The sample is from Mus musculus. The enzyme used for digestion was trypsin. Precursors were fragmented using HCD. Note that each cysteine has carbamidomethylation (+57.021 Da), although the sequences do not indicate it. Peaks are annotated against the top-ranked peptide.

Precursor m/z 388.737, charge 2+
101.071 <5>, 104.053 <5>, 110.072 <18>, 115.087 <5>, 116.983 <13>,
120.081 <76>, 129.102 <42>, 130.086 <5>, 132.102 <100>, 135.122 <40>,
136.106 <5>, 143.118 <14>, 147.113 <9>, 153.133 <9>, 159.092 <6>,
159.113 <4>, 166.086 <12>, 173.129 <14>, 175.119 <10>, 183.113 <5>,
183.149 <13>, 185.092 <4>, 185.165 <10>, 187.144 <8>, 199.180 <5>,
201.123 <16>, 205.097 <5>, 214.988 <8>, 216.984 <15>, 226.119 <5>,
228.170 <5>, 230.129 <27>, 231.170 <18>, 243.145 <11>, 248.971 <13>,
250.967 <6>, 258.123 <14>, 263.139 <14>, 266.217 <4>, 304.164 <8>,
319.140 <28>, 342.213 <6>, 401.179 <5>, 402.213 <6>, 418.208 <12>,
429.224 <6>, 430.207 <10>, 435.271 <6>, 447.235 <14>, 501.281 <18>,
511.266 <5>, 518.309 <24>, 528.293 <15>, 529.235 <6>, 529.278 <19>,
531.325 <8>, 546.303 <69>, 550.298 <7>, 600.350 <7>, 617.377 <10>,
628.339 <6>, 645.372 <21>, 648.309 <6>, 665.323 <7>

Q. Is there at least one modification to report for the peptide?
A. No modification to report.

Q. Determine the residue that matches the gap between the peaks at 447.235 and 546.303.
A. The gap equals 99.068 and corresponds to valine (V), which has a residue mass of 99.068.

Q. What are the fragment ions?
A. 120.08 [imm. F], 132.10 [y1], 226.12 [b2-NH3], 231.17 [y2], 243.15 [b2], 304.16 [internal-GFV], 319.14 [internal-NGF], 418.21 [internal-NGFV], 429.22 [b4-H2O], 430.21 [b4-NH3], 447.24 [b4], 518.31 [a5], 528.29 [b5-H2O], 529.28 [b5-NH3], 546.30 [b5], 617.38 [a6], 645.37 [b6]

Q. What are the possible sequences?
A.
  KNGFVVL, probability 0.90

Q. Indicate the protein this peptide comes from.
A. Eukaryotic translation initiation factor 5A-1 (Eif5a, P63242), residues 27 to 33 (other genes whose proteins hold it: 3).

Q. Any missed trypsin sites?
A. Yes: after K1 (1 in all).

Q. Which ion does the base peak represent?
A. The ion observed at m/z 132.102 is y1. It represents the last residue (L), charge 1+.

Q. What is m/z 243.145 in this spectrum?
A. The ion b2 accounts for m/z 243.145: the first 2 residues (KN), charge 1+.